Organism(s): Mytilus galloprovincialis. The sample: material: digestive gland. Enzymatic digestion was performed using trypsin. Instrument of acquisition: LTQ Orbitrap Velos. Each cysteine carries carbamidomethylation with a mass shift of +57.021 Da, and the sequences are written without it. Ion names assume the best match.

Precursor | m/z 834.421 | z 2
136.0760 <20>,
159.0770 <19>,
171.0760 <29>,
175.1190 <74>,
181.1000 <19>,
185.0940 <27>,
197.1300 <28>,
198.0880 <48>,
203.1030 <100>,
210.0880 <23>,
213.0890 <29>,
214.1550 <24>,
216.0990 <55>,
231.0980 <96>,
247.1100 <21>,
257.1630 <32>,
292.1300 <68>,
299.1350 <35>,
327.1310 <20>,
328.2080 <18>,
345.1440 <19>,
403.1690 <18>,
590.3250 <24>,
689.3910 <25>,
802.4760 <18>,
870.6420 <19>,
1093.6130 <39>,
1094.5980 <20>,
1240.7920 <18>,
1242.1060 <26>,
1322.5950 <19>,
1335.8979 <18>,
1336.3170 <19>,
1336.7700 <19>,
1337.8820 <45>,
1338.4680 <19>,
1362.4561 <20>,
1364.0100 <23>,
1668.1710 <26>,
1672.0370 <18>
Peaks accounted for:
175.12  y1 +R
590.33  y6
689.39  y7 +V
802.48  y8 +I
1093.61  y10 +YQ
231.10  b2 +TE
345.14  b3 +N
257.16  y2-NH3
213.09  b2-H2O
327.13  b3-H2O
203.10  a2
159.08  internal GT
198.09  internal NT-H2O
216.10  internal NT
292.13  internal YQ
136.08  immonium Y
Candidates:
#1 TENTEYQIVGTSAVR, 0.99
PTMs: none
Molecular formula: C70H114N20O27
Calculated mass: 1666.8162 Da
Share of listed intensity explained: 55%
Bond coverage: 7 of 14
Cleavage: one end was not made by the enzyme
Residues whose order the peaks leave open: T1-E2, T4-E5, Y6-Q7, G10-V14